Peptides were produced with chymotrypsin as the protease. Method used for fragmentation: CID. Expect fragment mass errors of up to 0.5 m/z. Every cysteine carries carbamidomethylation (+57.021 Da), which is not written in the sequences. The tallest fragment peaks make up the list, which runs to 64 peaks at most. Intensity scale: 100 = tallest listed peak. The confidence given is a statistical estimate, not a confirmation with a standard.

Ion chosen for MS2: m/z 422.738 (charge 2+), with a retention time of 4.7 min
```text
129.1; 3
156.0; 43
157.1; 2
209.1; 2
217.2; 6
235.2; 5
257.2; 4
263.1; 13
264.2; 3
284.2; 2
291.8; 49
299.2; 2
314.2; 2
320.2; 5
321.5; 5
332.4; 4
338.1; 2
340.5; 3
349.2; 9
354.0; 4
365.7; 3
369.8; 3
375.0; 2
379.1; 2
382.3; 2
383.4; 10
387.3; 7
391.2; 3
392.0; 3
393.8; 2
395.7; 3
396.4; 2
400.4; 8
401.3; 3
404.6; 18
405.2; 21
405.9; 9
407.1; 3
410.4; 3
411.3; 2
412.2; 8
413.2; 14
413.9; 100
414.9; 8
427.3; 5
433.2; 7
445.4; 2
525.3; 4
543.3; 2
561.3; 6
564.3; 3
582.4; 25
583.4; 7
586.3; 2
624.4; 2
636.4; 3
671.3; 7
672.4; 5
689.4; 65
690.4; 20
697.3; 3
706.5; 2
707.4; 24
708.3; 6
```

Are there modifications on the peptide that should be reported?
Modifications to report: none.

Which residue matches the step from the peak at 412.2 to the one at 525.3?
The gap is 113.1, which matches leucine or isoleucine (L/I), residue mass 113.1.

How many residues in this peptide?
Length: 7 residues.

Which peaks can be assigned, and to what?
  156.0 y1+ +H
  284.2 y2+ +K
  412.2 y3+ +K
  525.3 y4+ +I
  582.4 y5+ +G
  291.8 y5++
  697.3 y6+ +D
  349.2 y6++
  263.1 b2+ +FD
  320.2 b3+ +G
  433.2 b4+ +I
  561.3 b5+ +K
  689.4 b6+ +K
  564.3 y5-H2O+
  543.3 b5-H2O+
  671.3 b6-H2O+
  235.2 a2+
  405.2 a4+
  413.9 prec-H2O++
  583.4 y5+ isotope
  690.4 b6+ isotope

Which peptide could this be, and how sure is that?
{"FDGIKKH": "almost certain"}